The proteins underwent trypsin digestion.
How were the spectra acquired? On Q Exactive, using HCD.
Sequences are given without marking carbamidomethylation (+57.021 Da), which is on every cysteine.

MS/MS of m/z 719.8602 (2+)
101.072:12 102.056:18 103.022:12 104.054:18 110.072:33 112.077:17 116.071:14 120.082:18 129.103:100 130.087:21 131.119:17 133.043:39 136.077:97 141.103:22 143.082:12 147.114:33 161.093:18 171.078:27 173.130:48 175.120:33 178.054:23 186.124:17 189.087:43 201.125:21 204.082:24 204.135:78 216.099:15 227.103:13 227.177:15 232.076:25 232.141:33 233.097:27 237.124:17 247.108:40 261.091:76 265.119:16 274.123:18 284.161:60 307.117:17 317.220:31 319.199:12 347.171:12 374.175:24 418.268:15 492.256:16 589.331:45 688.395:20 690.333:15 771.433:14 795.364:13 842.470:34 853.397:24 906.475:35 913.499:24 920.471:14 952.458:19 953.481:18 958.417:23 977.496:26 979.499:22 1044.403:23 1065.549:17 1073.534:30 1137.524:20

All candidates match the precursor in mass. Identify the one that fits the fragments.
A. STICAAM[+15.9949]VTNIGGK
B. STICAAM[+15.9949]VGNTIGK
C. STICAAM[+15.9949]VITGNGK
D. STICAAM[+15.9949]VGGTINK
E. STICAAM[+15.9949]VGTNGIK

(B)
Totals of matched b and y ions: 8 for A, 10 for B, 8 for C, 7 for D and 8 for E.

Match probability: 0.99
Labelled peaks: {"129.103": "y1-H2O", "204.135": "y2", "284.161": "b3-H2O", "589.331": "y6", "189.087": "b2", "133.043": "immonium C(cam)", "906.475": "y9", "842.470": "y9-CH4SO", "147.114": "y1", "317.220": "y3", "171.078": "b2-H2O", "977.496": "y10", "130.087": "y1-NH3", "1137.524": "y11", "688.395": "y7", "161.093": "a2", "104.054": "immonium M", "186.124": "y2-H2O", "418.268": "y4", "771.433": "y8-CH4SO"}